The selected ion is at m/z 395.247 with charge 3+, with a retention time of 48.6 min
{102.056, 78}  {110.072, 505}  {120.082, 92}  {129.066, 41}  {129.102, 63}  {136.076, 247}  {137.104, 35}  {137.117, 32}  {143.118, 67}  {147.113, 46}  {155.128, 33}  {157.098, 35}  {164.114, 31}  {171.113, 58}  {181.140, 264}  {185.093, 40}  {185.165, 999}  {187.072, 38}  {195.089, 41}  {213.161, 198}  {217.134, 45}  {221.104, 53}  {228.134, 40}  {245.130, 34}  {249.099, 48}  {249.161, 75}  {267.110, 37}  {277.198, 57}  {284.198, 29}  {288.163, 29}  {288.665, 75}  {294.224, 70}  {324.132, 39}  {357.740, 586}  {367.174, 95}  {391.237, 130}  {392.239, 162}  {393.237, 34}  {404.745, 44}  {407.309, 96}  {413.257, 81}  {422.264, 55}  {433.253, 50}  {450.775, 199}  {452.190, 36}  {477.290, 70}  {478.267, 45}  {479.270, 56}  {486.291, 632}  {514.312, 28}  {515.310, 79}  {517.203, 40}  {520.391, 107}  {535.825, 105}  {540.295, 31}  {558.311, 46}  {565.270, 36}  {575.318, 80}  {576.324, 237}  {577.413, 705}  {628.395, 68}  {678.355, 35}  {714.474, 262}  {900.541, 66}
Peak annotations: {"181.140": "y1", "294.224": "y2", "407.309": "y3", "520.391": "y4", "577.413": "y5", "714.474": "y6", "357.740": "y6++", "422.264": "y7++", "900.541": "y8", "450.775": "y8++", "486.291": "y9++", "535.825": "y10++", "213.161": "b2", "284.198": "b3", "164.114": "y1-NH3", "277.198": "y2-NH3", "413.257": "y7-H2O++", "477.290": "y9-H2O++", "185.165": "a2", "129.066": "internal-AG", "143.118": "internal-VA-CO", "171.113": "internal-VA", "187.072": "internal-GE", "195.089": "internal-HG", "228.134": "internal-VAG", "249.099": "internal-EH-H2O", "267.110": "internal-EH", "324.132": "internal-GEH", "102.056": "immonium E", "110.072": "immonium H"}
Candidates:
1. LVAGEHGLIIR[Label:13C(6)] - 99%
Mods: a heavy SILAC label on R11
Calculated monoisotopic mass: 1182.7180 Da
Intensity explained: 71%
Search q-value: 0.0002
Protein match: Nardilysin (NRDC, O43847)
Organism: Homo sapiens
Measured neutral mass: 1182.719 Da
Order not fixed by the main ion series: none

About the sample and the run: This sample is of Homo sapiens origin. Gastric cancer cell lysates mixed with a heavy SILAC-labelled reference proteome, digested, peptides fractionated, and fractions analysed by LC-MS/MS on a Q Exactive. The enzyme used for digestion was trypsin. Which instrument and fragmentation? Q Exactive and HCD.